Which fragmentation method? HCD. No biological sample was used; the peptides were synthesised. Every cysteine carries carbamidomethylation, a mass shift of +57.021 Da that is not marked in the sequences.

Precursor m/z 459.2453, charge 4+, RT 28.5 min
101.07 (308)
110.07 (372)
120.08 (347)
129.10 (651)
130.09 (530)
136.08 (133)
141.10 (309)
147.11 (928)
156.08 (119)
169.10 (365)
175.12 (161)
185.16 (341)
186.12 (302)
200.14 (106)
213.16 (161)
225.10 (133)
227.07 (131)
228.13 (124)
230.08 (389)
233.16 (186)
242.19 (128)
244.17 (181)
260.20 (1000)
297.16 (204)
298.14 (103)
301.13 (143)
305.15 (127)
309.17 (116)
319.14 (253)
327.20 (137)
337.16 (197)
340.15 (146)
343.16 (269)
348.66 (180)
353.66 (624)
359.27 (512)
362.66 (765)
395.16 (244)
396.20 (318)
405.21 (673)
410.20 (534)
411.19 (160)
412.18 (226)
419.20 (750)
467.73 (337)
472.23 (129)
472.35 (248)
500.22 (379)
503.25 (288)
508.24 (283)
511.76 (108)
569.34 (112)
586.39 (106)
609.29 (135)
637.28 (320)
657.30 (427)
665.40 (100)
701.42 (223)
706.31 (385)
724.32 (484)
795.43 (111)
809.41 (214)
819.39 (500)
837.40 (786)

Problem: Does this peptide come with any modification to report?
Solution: Nope.

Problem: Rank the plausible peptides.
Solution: GAAHYHSLPAQDNLVLK, probability 0.99

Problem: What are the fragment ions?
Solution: a2 at 101.07; H immonium at 110.07; y1-H2O at 129.10; y1-NH3 at 130.09; Y immonium at 136.08; PA-CO internal at 141.10; y1 at 147.11; PA internal at 169.10; LV-CO internal at 185.16; NL-CO internal at 200.14; LV internal at 213.16; HS internal at 225.10; NL internal at 228.13; DN internal at 230.08; y2-H2O at 242.19; y2 at 260.20; PAQ internal at 297.16; HY internal at 301.13; a4 at 309.17; b6++ at 319.14; NLV internal at 327.20; b4 at 337.16; DNL internal at 343.16; b7-H2O++ at 353.66; y3 at 359.27; b7++ at 362.66; b8-H2O++ at 410.20; PAQD internal at 412.18; b8++ at 419.20; b9++ at 467.73; a5 at 472.23; y4 at 472.35; b5 at 500.22; b10++ at 503.25; y5 at 586.39; a6 at 609.29; b6 at 637.28; y6 at 701.42; b7-H2O at 706.31; b7 at 724.32; a8 at 809.41; b8-H2O at 819.39; b8 at 837.40